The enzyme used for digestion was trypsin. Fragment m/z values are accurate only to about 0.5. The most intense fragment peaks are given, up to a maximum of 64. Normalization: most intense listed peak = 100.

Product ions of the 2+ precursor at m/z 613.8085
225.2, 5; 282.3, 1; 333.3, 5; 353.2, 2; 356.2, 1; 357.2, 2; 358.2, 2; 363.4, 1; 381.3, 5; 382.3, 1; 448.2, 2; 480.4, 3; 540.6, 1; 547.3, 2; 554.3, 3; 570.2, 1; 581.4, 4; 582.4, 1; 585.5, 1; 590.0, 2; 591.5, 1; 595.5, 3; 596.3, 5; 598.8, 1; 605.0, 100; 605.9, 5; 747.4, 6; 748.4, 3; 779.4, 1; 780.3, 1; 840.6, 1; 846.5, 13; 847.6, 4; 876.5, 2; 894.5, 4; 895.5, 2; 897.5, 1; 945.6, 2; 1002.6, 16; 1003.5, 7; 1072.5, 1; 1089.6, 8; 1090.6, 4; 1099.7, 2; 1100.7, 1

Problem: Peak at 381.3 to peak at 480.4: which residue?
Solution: Taking the difference yields 99.1, in agreement with valine (V), residue mass 99.1.

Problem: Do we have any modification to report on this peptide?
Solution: No modifications to list.

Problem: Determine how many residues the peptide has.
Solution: The peptide has 12 residues.

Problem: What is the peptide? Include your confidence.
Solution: HSGVVEAVDASR
Conf.: 99%

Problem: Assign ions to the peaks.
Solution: 333.3 -> y3; 448.2 -> y4; 547.3 -> y5; 747.4 -> y7; 846.5 -> y8; 1002.6 -> y10; 1089.6 -> y11; 225.2 -> b2; 381.3 -> b4; 480.4 -> b5; 779.4 -> b8; 894.5 -> b9; 876.5 -> b9-H2O; 581.4 -> a6; 605.0 -> parent-H2O++; 382.3 -> b4 isotope; 748.4 -> y7 isotope; 847.6 -> y8 isotope; 895.5 -> b9 isotope; 1003.5 -> y10 isotope; 1090.6 -> y11 isotope

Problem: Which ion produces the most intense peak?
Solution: Ion parent-H2O++ is the peak at m/z 605.0: the whole peptide after loss of water.

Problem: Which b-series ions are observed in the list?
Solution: b2, b4, b5, b8 and b9.

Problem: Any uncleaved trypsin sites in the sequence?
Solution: It has none.

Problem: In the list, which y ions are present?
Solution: y3, y4, y5, y7, y8, y10 and y11.